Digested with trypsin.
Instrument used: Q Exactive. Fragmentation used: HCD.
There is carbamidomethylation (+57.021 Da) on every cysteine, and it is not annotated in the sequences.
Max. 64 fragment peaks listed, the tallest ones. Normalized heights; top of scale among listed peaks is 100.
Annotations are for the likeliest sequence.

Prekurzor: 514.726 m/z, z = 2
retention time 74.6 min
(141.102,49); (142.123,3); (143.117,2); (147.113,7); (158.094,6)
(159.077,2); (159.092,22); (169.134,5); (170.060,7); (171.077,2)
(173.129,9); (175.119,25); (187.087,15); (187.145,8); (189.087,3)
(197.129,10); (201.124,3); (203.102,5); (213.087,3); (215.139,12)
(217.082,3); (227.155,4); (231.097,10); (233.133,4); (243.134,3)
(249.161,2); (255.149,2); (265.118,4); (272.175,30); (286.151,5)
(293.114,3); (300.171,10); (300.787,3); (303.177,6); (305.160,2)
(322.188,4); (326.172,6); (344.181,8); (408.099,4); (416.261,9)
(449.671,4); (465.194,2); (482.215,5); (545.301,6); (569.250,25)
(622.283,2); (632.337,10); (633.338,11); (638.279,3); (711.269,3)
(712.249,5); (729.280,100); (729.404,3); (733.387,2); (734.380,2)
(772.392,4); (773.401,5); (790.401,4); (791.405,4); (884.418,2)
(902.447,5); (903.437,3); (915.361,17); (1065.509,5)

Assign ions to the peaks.
m/z 175.119: y1
m/z 322.188: y2
m/z 482.215: y3
m/z 569.250: y4
m/z 729.280: y5
m/z 915.361: y6
m/z 300.171: b2
m/z 158.094: y1-NH3
m/z 305.160: y2-NH3
m/z 465.194: y3-NH3
m/z 711.269: y5-H2O
m/z 712.249: y5-NH3
m/z 449.671: y6-NH3^2
m/z 272.175: a2
m/z 408.099: internal-CSC
m/z 159.092: immonium W

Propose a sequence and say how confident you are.
LWCSCFR, 99%
Probably co-isolated: ITEIYEGTSEIQR/3 at m/z 513.60, with b2 215.139, y2 303.177, b3 344.181, y3 416.261, y4 545.301, y5 632.337, y6 733.387, y7 790.401